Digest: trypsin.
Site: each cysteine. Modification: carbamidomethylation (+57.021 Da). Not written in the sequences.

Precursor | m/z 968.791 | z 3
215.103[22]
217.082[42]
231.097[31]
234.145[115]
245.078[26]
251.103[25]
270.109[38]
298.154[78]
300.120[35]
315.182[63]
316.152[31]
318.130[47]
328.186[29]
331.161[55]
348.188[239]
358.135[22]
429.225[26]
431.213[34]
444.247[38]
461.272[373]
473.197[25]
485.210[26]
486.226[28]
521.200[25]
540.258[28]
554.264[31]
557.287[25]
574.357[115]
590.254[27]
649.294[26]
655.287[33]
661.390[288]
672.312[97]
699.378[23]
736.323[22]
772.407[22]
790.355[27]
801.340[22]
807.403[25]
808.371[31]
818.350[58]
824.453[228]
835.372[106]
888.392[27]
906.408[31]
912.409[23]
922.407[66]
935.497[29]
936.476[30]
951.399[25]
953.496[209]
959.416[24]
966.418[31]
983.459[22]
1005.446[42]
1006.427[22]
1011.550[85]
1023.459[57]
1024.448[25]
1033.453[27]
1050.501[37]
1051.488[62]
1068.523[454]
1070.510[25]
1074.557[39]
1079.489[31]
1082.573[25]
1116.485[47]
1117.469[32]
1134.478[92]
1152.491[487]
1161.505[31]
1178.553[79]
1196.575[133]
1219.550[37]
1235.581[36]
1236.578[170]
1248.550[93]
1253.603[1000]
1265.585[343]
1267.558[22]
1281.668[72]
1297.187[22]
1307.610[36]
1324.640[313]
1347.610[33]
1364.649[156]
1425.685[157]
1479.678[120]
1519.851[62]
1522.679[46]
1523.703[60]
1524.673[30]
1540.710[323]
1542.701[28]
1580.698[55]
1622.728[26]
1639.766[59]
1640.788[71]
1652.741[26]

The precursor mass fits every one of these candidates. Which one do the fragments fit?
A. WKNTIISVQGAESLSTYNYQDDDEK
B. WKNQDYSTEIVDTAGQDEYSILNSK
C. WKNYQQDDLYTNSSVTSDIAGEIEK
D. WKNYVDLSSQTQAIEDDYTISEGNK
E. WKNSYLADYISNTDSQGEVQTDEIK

B, sequence WKNQDYSTEIVDTAGQDEYSILNSK. Ion types: b and y; matched: 2 for A, 24 for B, 2 for C, 3 for D and 2 for E.

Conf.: confident
Labelled peaks:
ion	m/z
y11+	1253.603
b9+	1152.491
y9+	1068.523
y4+	461.272
b10+	1265.585
y14+	1540.710
y12+	1324.640
y6+	661.390
y3+	348.188
y7+	824.453
y8+	953.496
y11-NH3+	1236.578
y13+	1425.685
b11+	1364.649
y10+	1196.575
b12+	1479.678
y5+	574.357
y2+	234.145
b6+	835.372
b5+	672.312
b10-NH3+	1248.550
b9-H2O+	1134.478
b2-NH3+	298.154
b7+	922.407
b2+	315.182
y9-NH3+	1051.488
b6-NH3+	818.350
b8+	1023.459
y3-NH3+	331.161
int(STE)	318.130
b8-H2O+	1005.446
int(DT)	217.082
y4-NH3+	444.247
y12-NH3+	1307.610
y11-H2O+	1235.581
int(STE-H2O)	300.120
int(STEI)	431.213
b5-NH3+	655.287
int(TE)	231.097
int(VDT)	316.152
y8-NH3+	936.476
int(IVD)	328.186
b4-NH3+	540.258
int(DE)	245.078
b3+	429.225
int(YS)	251.103
int(NQDY)	521.200
b4+	557.287
int(NQD)	358.135
b8-NH3+	1006.427
int(VD)	215.103